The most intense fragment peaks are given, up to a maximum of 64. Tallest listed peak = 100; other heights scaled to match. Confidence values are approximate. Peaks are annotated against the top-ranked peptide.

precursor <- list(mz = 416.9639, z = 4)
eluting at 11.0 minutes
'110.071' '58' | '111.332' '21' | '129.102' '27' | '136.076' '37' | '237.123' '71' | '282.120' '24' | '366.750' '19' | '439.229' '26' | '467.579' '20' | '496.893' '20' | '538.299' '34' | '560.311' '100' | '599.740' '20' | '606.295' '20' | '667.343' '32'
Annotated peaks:
y3: 439.229
y4: 538.299
y5: 667.343
y10 2+: 560.311
y13 3+: 467.579
a2: 237.123
int(SGH): 282.120
immonium H: 110.071
immonium Y: 136.076
Sequence: TYSGHPGGLKEVTYR
Certainty: probable, 90%
Molecular formula: C74H113N21O23; Calculated mass: 1663.8318 Da; Precursor mass error: -3.2 ppm; Matched intensity: 76%; Bond coverage: 5 of 14; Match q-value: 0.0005; Source protein: Large ribosomal subunit protein uL13 (rplM, A0A4V1GM15); Organism: Eubacterium maltosivorans; Observed mass: 1663.826 Da; Residues the ladder does not order: T1-Y2, S3-H5, P6-K10, T13-R15

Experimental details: This one is from Eubacterium maltosivorans. Digested with trypsin. Instrument: Orbitrap Exploris 480 (fragmentation by HCD).